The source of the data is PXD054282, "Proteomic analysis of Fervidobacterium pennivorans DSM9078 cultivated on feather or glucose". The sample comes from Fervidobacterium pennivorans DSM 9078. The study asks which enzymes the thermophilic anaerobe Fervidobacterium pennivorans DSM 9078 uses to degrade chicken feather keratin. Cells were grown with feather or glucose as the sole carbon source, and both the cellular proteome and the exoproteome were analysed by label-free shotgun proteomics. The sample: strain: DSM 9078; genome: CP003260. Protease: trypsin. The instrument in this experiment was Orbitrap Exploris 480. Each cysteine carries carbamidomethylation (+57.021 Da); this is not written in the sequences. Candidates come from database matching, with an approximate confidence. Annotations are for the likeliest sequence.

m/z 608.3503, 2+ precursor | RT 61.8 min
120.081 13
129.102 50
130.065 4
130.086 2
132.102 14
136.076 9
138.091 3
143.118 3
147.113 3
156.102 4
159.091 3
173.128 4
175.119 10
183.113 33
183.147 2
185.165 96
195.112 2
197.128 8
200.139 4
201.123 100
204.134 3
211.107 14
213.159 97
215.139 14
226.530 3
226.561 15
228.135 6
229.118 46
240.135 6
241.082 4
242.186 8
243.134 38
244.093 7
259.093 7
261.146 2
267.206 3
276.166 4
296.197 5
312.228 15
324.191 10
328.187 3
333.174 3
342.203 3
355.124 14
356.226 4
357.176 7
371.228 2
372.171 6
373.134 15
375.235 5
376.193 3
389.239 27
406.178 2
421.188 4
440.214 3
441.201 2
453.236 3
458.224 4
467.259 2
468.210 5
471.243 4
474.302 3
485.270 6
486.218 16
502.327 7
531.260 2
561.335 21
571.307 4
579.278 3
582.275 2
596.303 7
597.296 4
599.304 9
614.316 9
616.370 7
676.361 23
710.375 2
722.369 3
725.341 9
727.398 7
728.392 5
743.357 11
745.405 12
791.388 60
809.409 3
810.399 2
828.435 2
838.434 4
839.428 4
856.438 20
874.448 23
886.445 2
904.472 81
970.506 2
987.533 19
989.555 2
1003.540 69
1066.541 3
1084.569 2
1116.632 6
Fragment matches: 175.119 y1 | 276.166 y2 | 375.235 y3 | 474.302 y4 | 561.335 y5 | 676.361 y6 | 791.388 y7 | 904.472 y8 | 1003.540 y9 | 1116.632 y10 | 213.159 b2 | 312.228 b3 | 185.165 a2 | 328.187 internal-VID
Interpretation: VLVIDDSVVTR, 99%
Mods: none
Molecular formula: C53H94N14O18
Intensity explained: 39%
Taxon: Fervidobacterium pennivorans
Precursor neutral mass: 1214.686 Da